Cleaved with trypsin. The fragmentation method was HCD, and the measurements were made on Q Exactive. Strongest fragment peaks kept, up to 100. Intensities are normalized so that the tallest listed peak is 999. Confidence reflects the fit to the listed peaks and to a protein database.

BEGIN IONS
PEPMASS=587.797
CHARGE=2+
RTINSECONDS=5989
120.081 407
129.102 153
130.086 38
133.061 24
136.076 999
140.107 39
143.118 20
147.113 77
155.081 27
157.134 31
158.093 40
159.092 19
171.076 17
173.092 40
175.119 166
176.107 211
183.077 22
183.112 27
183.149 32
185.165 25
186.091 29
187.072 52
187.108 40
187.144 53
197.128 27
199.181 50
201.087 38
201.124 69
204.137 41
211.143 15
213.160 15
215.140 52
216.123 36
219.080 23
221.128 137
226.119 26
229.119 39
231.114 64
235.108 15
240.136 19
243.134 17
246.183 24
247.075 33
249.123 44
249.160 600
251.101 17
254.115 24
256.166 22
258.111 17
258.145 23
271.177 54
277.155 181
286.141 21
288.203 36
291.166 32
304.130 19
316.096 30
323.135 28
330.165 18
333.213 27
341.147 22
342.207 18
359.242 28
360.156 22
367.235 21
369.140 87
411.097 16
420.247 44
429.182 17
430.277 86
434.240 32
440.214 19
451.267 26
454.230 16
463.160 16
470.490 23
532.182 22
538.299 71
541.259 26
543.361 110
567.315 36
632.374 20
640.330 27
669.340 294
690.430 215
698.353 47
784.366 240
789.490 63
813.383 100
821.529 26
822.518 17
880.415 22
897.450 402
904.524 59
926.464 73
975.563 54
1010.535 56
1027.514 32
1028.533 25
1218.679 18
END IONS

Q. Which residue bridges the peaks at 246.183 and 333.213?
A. It works out to 87.030, which fits serine (S) (residue mass 87.032).

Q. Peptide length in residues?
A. It contains 10 residues.

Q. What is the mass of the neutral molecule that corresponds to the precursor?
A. By the relation M = (m/z − 1.00728) × 2, M is 1173.579 Da.

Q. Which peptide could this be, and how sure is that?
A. FTLDMFSSVK - near certain

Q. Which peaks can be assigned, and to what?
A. 120.081 imm. F, 129.102 y(1)-H2O, 221.128 a(2), 813.383 y(7), 147.113 y(1), 926.464 y(8), 231.114 b(2)-H2O, 698.353 y(6), 420.247 y(4), 249.123 b(2), 130.086 y(1)-NH3, 567.315 y(5), 1027.514 y(9), 333.213 y(3), 246.183 y(2)

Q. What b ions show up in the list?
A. b2.